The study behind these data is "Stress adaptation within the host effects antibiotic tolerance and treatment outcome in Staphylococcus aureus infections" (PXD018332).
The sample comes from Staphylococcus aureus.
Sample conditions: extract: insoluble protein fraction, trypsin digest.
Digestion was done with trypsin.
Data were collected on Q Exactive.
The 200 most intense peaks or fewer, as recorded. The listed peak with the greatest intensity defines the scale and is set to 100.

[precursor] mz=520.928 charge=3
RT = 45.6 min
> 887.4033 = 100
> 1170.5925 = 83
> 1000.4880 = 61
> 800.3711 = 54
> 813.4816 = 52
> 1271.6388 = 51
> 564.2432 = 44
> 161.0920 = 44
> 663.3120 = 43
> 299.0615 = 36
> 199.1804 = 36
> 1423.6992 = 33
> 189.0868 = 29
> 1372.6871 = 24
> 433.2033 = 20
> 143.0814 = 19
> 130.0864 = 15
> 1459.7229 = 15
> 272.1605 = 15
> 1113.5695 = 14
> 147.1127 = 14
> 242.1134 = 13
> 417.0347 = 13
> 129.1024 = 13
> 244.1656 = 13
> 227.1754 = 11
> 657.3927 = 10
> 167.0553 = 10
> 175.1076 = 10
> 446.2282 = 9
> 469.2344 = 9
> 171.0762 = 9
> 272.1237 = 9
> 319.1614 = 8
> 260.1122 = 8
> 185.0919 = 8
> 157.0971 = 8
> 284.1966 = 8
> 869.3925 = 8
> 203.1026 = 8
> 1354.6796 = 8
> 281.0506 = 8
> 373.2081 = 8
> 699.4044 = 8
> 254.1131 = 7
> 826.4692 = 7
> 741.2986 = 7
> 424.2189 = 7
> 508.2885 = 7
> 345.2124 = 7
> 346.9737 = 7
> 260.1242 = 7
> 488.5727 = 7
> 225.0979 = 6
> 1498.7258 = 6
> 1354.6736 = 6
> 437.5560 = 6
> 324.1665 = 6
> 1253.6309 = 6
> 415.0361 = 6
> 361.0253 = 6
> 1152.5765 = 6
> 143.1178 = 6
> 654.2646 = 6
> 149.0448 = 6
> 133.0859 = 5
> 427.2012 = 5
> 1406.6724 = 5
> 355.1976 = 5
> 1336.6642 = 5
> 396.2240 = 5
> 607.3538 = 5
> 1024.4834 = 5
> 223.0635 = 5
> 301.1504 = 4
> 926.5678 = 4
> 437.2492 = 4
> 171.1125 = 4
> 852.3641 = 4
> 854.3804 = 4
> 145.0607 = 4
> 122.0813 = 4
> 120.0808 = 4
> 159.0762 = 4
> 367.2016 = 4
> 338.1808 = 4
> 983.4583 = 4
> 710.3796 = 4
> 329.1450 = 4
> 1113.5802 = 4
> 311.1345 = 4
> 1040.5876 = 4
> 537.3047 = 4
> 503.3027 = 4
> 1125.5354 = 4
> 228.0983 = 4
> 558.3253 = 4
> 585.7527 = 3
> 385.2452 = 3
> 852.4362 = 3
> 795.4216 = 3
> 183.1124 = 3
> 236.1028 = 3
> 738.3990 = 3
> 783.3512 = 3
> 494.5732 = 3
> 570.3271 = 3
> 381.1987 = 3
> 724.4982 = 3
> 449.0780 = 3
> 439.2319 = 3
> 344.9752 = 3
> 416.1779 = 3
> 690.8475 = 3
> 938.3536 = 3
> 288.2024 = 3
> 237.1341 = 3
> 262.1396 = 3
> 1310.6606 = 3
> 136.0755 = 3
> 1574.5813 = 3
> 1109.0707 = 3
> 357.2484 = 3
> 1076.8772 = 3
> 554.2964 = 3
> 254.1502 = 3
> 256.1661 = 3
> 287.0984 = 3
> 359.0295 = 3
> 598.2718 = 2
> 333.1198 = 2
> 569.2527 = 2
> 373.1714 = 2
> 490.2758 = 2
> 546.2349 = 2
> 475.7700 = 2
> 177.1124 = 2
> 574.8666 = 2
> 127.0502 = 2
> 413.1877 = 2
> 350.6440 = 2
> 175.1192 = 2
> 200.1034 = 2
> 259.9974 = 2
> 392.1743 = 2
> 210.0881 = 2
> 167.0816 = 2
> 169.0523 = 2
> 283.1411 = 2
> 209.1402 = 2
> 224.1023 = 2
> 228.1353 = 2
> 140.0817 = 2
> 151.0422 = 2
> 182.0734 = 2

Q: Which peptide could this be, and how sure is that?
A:
* TSTTGLLSHVMNGDK 99%

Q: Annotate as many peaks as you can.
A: 129.1024 = y1-H2O | 130.0864 = y1-NH3 | 143.1178 = int(GL-CO) | 147.1127 = y1 | 159.0762 = int(TG) | 161.0920 = a2 | 171.0762 = b2-H2O | 171.1125 = int(GL) | 175.1076 = int(TT-CO) | 185.0919 = int(TT-H2O) | 189.0868 = b2 | 199.1804 = int(LL-CO) | 203.1026 = int(TT) | 209.1402 = int(HV-CO) | 225.0979 = int(SH) | 227.1754 = int(LL) | 237.1341 = int(HV) | 242.1134 = int(TTG-H2O) | 254.1502 = int(TGL-H2O) | 260.1242 = int(TTG) | 262.1396 = y2 | 272.1237 = b3-H2O | 272.1605 = int(TGL) | 284.1966 = int(GLL) | 287.0984 = int(NGD) | 301.1504 = y3-H2O | 319.1614 = y3 | 324.1665 = int(SHV) | 338.1808 = int(LSH) | 373.1714 = b4-H2O | 373.2081 = int(TTGL) | 385.2452 = int(TGLL) | 392.1743 = y7-NH3 2+ | 416.1779 = y4-NH3 | 433.2033 = y4 | 437.2492 = int(LSHV) | 546.2349 = y5-H2O | 564.2432 = y5 | 663.3120 = y6 | 783.3512 = y7-NH3 | 800.3711 = y7 | 869.3925 = y8-H2O | 887.4033 = y8 | 983.4583 = y9-NH3 | 1000.4880 = y9 | 1113.5695 = y10 | 1152.5765 = y11-H2O | 1170.5925 = y11 | 1253.6309 = y12-H2O | 1271.6388 = y12 | 1354.6796 = y13-H2O | 1372.6871 = y13 | 1459.7229 = y14

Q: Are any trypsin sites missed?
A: Missed cleavages: none.